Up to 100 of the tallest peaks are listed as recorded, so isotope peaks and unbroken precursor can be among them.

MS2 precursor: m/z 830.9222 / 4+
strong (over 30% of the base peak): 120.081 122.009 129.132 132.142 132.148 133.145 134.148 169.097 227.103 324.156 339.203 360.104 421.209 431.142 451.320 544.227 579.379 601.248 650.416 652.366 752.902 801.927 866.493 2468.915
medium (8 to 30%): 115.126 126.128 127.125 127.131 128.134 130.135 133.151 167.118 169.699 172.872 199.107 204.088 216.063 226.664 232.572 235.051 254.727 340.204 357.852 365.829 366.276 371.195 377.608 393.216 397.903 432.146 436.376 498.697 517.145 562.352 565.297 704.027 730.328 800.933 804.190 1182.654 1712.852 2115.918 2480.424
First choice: (+42.01)-AC(+45.99)PALGLEALQPLQPEPPPEPAFSEAQK(+304.21)
Probability: 90%
Also possible: n/a
Chemical formula: C143[13C]7H235N33[15N]2O45S2
Calculated mass: 3319.6793 Da
Mass error: -5.9 ppm
Matched intensity: 60%
Source protein: LIM and calponin homology domains-containing protein 1 (LIMCH1, Q9UPQ0)
Position in protein: 2-29
Organism: Homo sapiens
Identified fragments: imm(F) (120.081), reporter ion (126.128), reporter ion (127.125), reporter ion (127.131), reporter ion (128.134), reporter ion (129.132), reporter ion (130.135), reporter ion (132.142), reporter ion (132.148), reporter ion (133.145), reporter ion (133.151), reporter ion (134.148), internal-PEP (324.156), internal-LQP (339.203), internal-LQP M+1 (340.204), b(3) (360.104), internal-GLEA (371.195), internal-PEPP (421.209), b(4) (431.142), b(4) M+1 (432.146), y(1) (451.320), b(5) (544.227), y(2)-NH3 (562.352), internal-PLQPE (565.297), y(2) (579.379), b(6) (601.248), y(3) (650.416), y(11)^2 (752.902), y(5) (866.493)

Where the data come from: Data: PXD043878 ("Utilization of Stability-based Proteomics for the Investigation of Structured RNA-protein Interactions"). The sample was taken from Homo sapiens. The sample: strain: LNCaP; material: nuclear lysate. The peptides come from proteins digested with trypsin. Instrument used: Orbitrap Exploris 480. Fragmentation used: HCD.